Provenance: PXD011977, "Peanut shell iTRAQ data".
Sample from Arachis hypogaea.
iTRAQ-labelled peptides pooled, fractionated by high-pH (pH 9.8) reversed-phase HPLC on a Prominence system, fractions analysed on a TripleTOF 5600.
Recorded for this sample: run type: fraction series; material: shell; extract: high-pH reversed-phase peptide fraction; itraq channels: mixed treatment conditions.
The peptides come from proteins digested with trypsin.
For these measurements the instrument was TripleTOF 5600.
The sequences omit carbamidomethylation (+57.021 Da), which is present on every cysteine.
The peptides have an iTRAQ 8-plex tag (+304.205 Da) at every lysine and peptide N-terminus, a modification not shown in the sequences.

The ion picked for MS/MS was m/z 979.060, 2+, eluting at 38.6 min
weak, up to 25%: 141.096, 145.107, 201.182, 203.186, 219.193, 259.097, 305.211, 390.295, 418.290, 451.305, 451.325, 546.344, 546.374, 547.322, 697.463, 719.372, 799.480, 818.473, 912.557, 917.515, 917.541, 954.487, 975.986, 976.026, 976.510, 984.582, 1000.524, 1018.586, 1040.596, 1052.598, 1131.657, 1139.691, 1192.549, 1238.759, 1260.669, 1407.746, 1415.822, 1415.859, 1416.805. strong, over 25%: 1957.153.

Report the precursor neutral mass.
Neutral mass: 1956.105 Da; formula: (m/z − 1.00728) × 2.

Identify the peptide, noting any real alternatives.
IEGDVVTLEFVK [99%]

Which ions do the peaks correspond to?
y1 at 451.325, y3 at 697.463, y6 at 1040.596, y7 at 1139.691, y8 at 1238.759, b1 at 418.290, b2 at 547.322, b4 at 719.372, b5 at 818.473, b6 at 917.515, b7 at 1018.586, b8 at 1131.657, b9 at 1260.669, b10 at 1407.746, b7-18 at 1000.524, a1 at 390.295, precursor at 1957.153, cleaved tag at 305.211

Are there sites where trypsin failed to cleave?
None.

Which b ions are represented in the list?
b1, b2, b4, b5, b6, b7, b8, b9 and b10.

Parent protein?
Serine/threonine-protein phosphatase 5 (Ahy_B01g051504, A0A445AM10), residues 222 to 233.